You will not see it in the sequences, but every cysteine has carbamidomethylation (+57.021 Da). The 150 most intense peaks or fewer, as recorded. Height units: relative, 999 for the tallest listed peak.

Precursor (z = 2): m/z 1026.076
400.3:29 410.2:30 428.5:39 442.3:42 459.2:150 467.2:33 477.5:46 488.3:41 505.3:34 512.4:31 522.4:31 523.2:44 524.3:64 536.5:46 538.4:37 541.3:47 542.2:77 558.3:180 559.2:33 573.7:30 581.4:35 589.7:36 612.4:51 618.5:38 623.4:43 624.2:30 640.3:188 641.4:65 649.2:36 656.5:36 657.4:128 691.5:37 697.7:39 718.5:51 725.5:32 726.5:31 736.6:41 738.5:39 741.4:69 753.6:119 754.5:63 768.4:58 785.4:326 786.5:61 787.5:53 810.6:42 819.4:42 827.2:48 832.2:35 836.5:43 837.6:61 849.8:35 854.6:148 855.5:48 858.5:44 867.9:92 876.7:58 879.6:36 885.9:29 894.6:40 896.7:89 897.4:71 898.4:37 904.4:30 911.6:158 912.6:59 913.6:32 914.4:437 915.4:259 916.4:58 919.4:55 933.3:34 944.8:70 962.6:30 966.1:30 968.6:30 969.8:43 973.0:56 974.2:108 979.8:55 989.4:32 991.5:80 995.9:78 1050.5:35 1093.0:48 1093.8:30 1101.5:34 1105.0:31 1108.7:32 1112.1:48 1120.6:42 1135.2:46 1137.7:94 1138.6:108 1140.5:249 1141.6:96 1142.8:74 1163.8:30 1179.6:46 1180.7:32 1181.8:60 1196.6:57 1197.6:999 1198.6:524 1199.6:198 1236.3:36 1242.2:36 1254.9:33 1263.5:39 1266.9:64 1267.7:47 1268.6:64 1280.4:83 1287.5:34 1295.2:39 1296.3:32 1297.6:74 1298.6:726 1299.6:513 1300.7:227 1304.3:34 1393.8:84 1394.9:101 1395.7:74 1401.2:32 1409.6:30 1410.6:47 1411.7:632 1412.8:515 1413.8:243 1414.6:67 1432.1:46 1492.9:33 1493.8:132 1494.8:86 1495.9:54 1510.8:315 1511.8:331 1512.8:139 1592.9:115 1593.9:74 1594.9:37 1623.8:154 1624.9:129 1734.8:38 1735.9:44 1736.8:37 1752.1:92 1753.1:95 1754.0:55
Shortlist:
1) YK(+8)QIVLTGILEQVVNCR(+10) (prob. 0.99)
Modifications: a heavy SILAC label on K2 and a heavy SILAC label on R17
Elemental formula: C78[13C]12H153N19[15N]6O26S
Calculated mass: 2050.1364 Da
Bond coverage: 12 of 16
From protein: Vacuolar protein sorting-associated protein 35 (VPS35, Q96QK1)
Position in protein: 238-254
Peak labels:
m/z 400.3: a3
m/z 410.2: b3-18
m/z 459.2: y3
m/z 523.2: b4-18
m/z 524.3: b4-17
m/z 558.3: y4
m/z 559.2: y4+i
m/z 612.4: a5
m/z 623.4: b5-17
m/z 640.3: b5
m/z 641.4: b5+i
m/z 657.4: y5
m/z 725.5: a6
m/z 753.6: b6
m/z 754.5: b6+i
m/z 785.4: y6
m/z 786.5: y6+i
m/z 836.5: b7-18
m/z 854.6: b7
m/z 855.5: b7+i
m/z 894.6: b8-17
m/z 911.6: b8
m/z 912.6: b8+i
m/z 914.4: y7
m/z 915.4: y7+i
m/z 1120.6: b10-17
m/z 1137.7: b10
m/z 1140.5: y9
m/z 1141.6: y9+i
m/z 1179.6: y10-18
m/z 1197.6: y10
m/z 1198.6: y10+i
m/z 1298.6: y11
m/z 1299.6: y11+i
m/z 1393.8: y12-18
m/z 1394.9: b12
m/z 1395.7: b12+i
m/z 1411.7: y12
m/z 1412.8: y12+i
m/z 1492.9: y13-18
m/z 1493.8: b13
m/z 1494.8: b13+i
m/z 1510.8: y13
m/z 1511.8: y13+i
m/z 1592.9: b14
m/z 1593.9: b14+i
m/z 1623.8: y14
m/z 1624.9: y14+i
m/z 1752.1: y15
m/z 1753.1: y15+i

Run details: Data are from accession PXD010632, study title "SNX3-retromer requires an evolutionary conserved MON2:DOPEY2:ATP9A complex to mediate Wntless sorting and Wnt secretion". Species sampled: Homo sapiens. Experimental condition: strain: RPE-1; material: cell lysate; extract: GFP nanotrap immunoprecipitation; silac channels: GFP (light), GFP-SNX3 (medium), GFP-SNX12 (heavy). Protease: trypsin. The spectra come from LTQ Orbitrap Velos, and fragmentation was by CID. Fragment masses are of low resolution, good to about 0.5 m/z.